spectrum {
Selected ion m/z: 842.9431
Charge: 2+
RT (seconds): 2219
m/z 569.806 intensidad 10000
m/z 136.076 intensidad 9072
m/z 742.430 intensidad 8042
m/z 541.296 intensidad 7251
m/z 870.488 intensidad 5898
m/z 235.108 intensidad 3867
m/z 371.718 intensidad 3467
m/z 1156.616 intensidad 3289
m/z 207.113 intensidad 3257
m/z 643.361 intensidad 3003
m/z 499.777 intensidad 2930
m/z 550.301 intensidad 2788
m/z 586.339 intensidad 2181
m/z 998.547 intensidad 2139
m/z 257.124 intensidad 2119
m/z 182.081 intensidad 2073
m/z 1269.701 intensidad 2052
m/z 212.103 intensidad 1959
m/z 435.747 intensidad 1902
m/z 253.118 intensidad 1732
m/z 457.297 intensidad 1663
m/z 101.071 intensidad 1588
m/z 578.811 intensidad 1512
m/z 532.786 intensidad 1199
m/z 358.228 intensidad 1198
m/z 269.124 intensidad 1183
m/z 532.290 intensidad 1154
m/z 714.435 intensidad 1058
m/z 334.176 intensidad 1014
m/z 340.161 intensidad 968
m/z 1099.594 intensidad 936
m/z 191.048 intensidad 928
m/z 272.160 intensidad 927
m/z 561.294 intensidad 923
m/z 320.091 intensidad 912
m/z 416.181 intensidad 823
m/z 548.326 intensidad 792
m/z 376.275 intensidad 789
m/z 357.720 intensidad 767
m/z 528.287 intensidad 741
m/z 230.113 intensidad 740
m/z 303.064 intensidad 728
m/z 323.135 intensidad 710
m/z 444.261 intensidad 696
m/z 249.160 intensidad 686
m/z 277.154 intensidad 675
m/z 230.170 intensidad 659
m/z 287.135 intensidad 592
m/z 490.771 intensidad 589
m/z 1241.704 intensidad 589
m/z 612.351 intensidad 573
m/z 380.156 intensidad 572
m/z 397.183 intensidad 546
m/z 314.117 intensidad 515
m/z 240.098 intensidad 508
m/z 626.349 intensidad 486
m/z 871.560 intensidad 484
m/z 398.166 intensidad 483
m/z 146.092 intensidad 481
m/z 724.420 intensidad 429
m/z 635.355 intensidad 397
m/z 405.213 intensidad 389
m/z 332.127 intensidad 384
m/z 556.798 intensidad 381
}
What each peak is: y1 (182.081); y2 (253.118); y3 (416.181); b1 (358.228); b2 (457.297); b3 (586.339); b4 (643.361); b5 (742.430); b6 (870.488); b7 (998.547); b8 (1099.594); b9 (1156.616); b10 (1269.701); y2-H2O (235.108); b5-H2O (724.420); a5 (714.435); a10 (1241.704); internal-QTG-H2O (269.124); internal-TGL (272.160); internal-QTG (287.135); internal-GLY (334.176); internal-GLYA (405.213); immonium Q (101.071); immonium Y (136.076); tag ion (230.170)
Best match: [+229.1629]-QVEGVQQTGLYAY
Probability correct: 0.99
Mods: a TMT 6/10/11-plex tag on the N-terminus | Elemental formula: C73[13C]4H118N17[15N]O24 | Error: +2.7 ppm | Explained intensity: 50% | Bonds covered: 12 of 12 | Measured neutral mass: 1683.872 Da | Residues whose order the peaks leave open: none

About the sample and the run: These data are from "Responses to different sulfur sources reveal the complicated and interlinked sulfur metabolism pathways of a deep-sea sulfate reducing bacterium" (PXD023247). The biological source of the sample is Oceanidesulfovibrio marinus. Sample conditions: run type: fraction series; strain: CS1; material: cells. The protease used was trypsin. Fragmentation: HCD; instrument: Q Exactive Plus.